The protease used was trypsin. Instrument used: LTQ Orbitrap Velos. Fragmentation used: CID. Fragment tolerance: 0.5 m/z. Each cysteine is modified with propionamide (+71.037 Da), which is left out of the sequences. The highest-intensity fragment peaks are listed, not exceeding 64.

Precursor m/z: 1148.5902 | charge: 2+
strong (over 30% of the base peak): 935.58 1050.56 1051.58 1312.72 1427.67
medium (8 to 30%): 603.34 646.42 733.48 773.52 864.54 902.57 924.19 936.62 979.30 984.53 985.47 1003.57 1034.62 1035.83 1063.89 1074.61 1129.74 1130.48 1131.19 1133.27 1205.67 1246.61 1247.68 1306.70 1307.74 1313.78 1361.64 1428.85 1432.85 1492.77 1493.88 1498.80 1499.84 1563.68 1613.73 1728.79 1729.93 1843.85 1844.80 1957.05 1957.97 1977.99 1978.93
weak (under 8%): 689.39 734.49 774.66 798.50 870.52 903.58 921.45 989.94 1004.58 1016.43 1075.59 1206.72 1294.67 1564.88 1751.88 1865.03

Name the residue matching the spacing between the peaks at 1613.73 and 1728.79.
Between the peaks lies a gap of 115.06, matching aspartate (D), for which the residue mass is 115.03.

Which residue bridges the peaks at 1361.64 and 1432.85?
The observed gap, 71.21, agrees with the residue mass of alanine (A), 71.04.

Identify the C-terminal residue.
Lysine, i.e. K.

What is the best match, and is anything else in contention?
ILIIDDDADYVDAMSTLLTAK
Posterior probability: 0.99

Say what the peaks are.
y10 = 1050.56; y12 = 1312.72; y13 = 1427.67; y10 13C = 1051.58; y9 = 935.58; y17 = 1843.85; y7 = 733.48; y13 13C = 1428.85; y18^2+ = 979.30; b11 = 1246.61; y19^2+ = 1035.83; y14 13C = 1499.84; y8 = 864.54; y17 13C = 1844.80; y12 13C = 1313.78; y14 = 1498.80; b14 = 1563.68; b9 = 984.53; y15 = 1613.73; y18 = 1957.05; y16 13C = 1729.93; b12 = 1361.64; b18 = 1977.99; y16 = 1728.79; b18 13C = 1978.93; y18 13C = 1957.97; y6 = 646.42; y9 13C = 936.62; b9 13C = 985.47; b13 = 1432.85; b11 13C = 1247.68; b17 = 1865.03; y7 13C = 734.49; y12-H2O = 1294.67; b16 = 1751.88; b7 = 798.50

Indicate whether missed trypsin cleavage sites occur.
Zero missed sites.

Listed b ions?
b7, b9, b11, b12, b13, b14, b16, b17 and b18.